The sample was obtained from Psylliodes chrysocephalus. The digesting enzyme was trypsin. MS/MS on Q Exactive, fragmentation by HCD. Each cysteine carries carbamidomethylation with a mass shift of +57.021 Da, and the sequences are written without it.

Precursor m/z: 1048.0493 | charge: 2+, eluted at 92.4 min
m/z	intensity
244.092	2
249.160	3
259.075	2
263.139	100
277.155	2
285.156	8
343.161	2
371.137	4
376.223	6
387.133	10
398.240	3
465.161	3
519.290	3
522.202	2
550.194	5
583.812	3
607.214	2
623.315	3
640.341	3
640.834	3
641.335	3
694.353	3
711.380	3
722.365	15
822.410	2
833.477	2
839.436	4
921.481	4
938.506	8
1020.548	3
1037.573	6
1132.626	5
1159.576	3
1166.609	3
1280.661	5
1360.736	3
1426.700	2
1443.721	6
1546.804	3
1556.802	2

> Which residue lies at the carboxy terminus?
F, that is, phenylalanine.

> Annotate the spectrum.
263.139 y2, 285.156 b3, 938.506 b9, 376.223 y3, 1037.573 b10, 1443.721 b13, 1280.661 b12, 921.481 b9-17, 839.436 b8, 640.341 b6, 398.240 b4, 623.315 b6-17, 1166.609 b11, 249.160 YL-28 internal, 711.380 b7, 694.353 b7-17, 1020.548 b10-17, 822.410 b8-17, 277.155 YL internal, 244.092 EN internal, 1426.700 b13-17, 343.161 VEN internal, 1556.802 b14

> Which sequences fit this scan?
NGILNQAQVVENYLYIPF, 99%

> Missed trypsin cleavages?
It has none.